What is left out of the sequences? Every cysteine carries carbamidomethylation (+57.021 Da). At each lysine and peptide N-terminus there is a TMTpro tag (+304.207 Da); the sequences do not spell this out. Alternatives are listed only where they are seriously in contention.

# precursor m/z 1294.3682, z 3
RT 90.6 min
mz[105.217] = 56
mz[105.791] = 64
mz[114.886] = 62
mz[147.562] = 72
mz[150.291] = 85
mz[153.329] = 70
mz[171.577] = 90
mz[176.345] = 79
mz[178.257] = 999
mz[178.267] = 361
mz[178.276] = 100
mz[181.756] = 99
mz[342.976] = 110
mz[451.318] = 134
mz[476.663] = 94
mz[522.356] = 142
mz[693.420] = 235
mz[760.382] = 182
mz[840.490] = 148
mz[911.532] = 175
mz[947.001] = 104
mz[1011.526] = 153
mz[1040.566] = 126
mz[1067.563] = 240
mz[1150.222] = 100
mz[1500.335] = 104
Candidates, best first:
  ENPN[Deamidated]ANKGTLEDQIIQANPALEAFGNAK, tentative
  EN[Deamidated]PNANKGTLEDQIIQANPALEAFGNAK, doubtful
Source protein: Myosin-6 (Myh6, Q02566) | Species: Mus musculus | Observed mass: 3880.083 Da
Fragment annotation for the leading candidate:
  451.318 y1
  522.356 y2
  693.420 y4
  760.382 b4
  840.490 y5
  911.532 y6
  947.001 b12²⁺
  1040.566 y7
  1067.563 b14²⁺

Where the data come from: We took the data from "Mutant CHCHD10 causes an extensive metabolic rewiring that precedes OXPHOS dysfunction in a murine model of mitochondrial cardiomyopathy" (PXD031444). This one is from Mus musculus. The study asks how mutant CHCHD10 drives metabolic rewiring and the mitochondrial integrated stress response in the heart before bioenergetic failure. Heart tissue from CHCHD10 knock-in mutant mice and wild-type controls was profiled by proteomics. Experimental condition: material: heart. Digestion enzyme: trypsin. MS2 spectra: HCD, acquired on Orbitrap Fusion Lumos.